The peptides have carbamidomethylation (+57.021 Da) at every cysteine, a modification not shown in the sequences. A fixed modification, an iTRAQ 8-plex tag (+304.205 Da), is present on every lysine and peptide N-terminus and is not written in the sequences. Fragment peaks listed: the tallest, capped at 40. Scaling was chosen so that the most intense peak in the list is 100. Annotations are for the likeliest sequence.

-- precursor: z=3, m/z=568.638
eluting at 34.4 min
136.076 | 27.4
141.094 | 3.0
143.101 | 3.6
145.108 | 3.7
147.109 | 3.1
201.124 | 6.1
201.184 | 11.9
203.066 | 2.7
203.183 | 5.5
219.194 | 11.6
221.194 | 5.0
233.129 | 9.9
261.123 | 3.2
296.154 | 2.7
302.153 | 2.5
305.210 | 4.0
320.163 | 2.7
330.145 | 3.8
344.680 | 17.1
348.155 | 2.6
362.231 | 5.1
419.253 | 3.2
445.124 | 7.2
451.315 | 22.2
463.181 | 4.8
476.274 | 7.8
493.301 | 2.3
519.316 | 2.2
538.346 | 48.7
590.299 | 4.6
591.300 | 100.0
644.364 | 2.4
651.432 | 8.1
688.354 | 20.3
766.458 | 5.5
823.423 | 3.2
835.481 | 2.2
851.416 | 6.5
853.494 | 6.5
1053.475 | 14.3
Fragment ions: 451.315 (y1 +K), 538.346 (y2 +S), 651.432 (y3 +L), 766.458 (y4 +D), 853.494 (y5 +S), 362.231 (b1 +G), 419.253 (b2 +G), 476.274 (b3 +G), 591.300 (b4 +D), 688.354 (b5 +P), 851.416 (b6 +Y), 1053.475 (b8 +SD), 835.481 (y5-H2O), 823.423 (a6), 201.124 (LS internal), 203.066 (SD internal), 233.129 (PY-CO internal), 261.123 (PY internal), 330.145 (PYS-H2O internal), 348.155 (PYS internal), 463.181 (DPYS internal), 136.076 (imm(Y)), 305.210 (tag ion)
Potential peptides:
- GGGDPYSDLSK (99%)
Chemical formula: C60[13C]14H118N18[15N]2O25; Explained intensity: 78%; Cleavages seen: 10 of 10; Protein match: Metal transporter (Cnnm3, D4ACK7); Position in protein: 300-310; Residues whose order the peaks leave open: none

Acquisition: The sample comes from Rattus rattus. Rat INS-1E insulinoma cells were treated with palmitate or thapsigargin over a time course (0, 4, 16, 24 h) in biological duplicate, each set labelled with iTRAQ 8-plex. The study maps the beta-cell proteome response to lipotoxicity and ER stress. Experimental condition: material: INS-1E insulinoma cells; strain: INS-1E. Enzyme used for proteolysis: trypsin. These are HCD spectra acquired on LTQ Orbitrap Velos.